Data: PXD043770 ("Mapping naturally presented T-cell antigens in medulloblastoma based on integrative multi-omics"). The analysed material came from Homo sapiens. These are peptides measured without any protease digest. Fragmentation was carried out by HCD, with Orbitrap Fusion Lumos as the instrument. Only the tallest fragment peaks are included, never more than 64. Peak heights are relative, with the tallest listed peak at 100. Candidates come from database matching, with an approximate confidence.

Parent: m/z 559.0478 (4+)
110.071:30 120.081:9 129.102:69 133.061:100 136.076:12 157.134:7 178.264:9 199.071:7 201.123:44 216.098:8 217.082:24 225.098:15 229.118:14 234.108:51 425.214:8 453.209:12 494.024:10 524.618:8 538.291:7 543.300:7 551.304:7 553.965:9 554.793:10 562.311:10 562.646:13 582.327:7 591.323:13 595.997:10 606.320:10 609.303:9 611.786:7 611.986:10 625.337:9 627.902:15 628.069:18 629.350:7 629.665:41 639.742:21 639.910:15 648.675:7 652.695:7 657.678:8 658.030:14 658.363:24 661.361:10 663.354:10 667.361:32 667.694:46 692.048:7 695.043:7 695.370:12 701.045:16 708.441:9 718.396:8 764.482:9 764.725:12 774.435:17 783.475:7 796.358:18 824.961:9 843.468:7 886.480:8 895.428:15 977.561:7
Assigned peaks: imm(H) 110.071; y1 133.061; a2 201.123; y2-H2O 216.098; y2-NH3 217.082; int. SH 225.098; b2 229.118; y2 234.108; a4 425.214; b4 453.209; precursor-NH3++++ 554.793; b12++ 609.303; b19+++ 629.665; y13-NH3++ 661.361; b20+++ 667.361; b20+++ 13C 667.694; b21+++ 701.045; y15-H2O++ 774.435; b8 796.358; b9 895.428
First choice: DLSHGSAQVKGHGKKVADALTN (prob. 0.90)
Monoisotopic mass: 2232.1611 Da | Precursor error: +0.4 ppm | Intensity explained: 51% | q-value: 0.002 | Species: Homo sapiens | Precursor neutral mass: 2232.162 Da